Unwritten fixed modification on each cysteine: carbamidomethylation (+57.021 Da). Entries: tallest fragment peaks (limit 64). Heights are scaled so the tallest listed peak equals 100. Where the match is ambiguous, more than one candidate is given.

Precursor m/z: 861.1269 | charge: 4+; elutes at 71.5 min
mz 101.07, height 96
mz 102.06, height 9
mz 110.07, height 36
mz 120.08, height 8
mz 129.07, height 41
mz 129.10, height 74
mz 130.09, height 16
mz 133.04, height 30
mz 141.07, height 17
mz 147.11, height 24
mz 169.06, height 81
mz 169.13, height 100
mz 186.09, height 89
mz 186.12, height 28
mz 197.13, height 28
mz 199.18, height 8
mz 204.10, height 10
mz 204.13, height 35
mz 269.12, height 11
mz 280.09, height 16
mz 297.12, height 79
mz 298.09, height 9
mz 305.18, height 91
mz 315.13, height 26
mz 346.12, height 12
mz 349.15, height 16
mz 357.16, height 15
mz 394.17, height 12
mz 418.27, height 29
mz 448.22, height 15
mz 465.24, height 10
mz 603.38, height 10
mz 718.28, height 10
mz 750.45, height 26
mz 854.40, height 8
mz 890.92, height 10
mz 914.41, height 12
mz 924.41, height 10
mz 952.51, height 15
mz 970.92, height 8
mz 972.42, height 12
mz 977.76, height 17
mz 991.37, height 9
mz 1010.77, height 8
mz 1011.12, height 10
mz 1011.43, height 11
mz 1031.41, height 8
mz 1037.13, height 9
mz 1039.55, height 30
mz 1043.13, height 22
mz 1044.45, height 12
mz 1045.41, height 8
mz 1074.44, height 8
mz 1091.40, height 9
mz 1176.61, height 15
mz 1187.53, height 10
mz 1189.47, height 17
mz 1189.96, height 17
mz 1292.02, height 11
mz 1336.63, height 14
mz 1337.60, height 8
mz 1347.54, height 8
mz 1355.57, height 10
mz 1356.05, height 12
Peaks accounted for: 147.11 = y1 +K; 204.13 = y2 +G; 305.18 = y3 +T; 418.27 = y4 +I; 603.38 = y6 +GK; 750.45 = y7 +F; 952.51 = y9 +SD; 1039.55 = y10 +S; 1176.61 = y11 +H; 1336.63 = y12 +C; 890.92 = y16 2+; 970.92 = y17 2+ +C; 924.41 = y24 3+; 977.76 = y25 3+ +C; 1010.77 = y26 3+ +V; 1043.13 = y27 3+ +P; 315.13 = b3 +EGQ; 129.10 = y1-H2O; 130.09 = y1-NH3; 186.12 = y2-H2O; 169.06 = b2-H2O; 297.12 = b3-H2O; 394.17 = b4-H2O; 102.06 = a1; 169.13 = int(PV-CO); 186.09 = int(GQ); 197.13 = int(PV); 346.12 = int(CGQ); 357.16 = int(PVC); 448.22 = int(DFGK); 101.07 = imm Q; 110.07 = imm H; 120.08 = imm F; 133.04 = imm C(cam)
Peptide: EGQPVCSQRGECLCGQCVCHSSDFGKITGK - almost certain, 99%
Elemental formula: C137H221N45O49S5; Calculated mass: 3440.4788 Da; Cleavages seen: 16 of 29; Species: Homo sapiens; Observed mass: 3440.478 Da; Residues whose order the peaks leave open: E1-Q3, S7-L13, G15-V18, S22-D23, G25-K26

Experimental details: The sample material stems from Homo sapiens. Sample conditions: material: peripheral blood mononuclear cells; treatment: inflammatory stimulation; extract: cytoplasmic protein fraction; method: Q Exactive, shotgun LC-MS/MS. Peptides were generated by digestion with trypsin. Precursor fragmentation: HCD.